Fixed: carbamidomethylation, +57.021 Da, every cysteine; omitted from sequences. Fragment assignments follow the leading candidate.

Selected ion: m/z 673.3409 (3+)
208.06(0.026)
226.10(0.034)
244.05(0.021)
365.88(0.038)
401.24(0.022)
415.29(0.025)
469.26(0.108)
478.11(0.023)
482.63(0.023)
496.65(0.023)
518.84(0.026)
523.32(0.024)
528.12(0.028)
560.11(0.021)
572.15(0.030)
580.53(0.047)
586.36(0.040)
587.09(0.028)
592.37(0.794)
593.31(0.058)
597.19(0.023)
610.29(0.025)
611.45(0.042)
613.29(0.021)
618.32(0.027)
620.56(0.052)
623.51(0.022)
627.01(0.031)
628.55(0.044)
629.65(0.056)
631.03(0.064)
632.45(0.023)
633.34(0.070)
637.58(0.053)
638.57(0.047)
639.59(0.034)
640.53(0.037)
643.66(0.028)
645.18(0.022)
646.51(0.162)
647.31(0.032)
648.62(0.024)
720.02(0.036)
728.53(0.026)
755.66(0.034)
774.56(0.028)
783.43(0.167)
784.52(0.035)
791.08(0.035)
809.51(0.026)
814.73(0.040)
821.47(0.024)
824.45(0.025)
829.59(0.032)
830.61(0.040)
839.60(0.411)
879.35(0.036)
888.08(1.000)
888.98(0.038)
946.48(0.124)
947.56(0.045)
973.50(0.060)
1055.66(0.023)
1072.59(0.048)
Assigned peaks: 469.26 [y(4)], 783.43 [y(7)], 946.48 [y(8)], 523.32 [y(9) 2+], 720.02 [y(13) 2+], 791.08 [y(15) 2+], 839.60 [y(16) 2+], 888.08 [y(17) 2+], 592.37 [y(17) 3+], 244.05 [b(2)], 973.50 [b(10)], 1072.59 [b(11)], 618.32 [b(12) 2+], 646.51 [b(13) 2+], 226.10 [b(2)-H2O], 784.52 [y(7) 13C], 947.56 [y(8) 13C]
ID: (+27.99)-SQPPAAHAGQVYGEQPPKK
Chance of being right: 0.75
Runners-up: S(+27.99)QPPAAHAGQVYGEQPPKK (confidence 0.10)
The fragments leave the site open.

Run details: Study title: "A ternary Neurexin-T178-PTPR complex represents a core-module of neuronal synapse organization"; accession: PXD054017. Species in the dataset: Mus musculus and Rattus norvegicus. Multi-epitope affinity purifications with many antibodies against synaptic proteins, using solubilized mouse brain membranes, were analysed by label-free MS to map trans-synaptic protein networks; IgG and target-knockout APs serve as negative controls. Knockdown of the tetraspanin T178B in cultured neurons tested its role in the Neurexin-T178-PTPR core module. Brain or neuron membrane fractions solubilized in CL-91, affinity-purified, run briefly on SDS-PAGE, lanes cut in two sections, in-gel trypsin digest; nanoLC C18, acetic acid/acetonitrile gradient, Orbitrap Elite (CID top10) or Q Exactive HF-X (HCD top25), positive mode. Sample details: material: brain membrane fraction; treatment: affinity purification with anti-RTN4R; method: Orbitrap Elite, CID top10. Protease: trypsin. Low-resolution MS/MS; allow 0.5 m/z on fragment masses.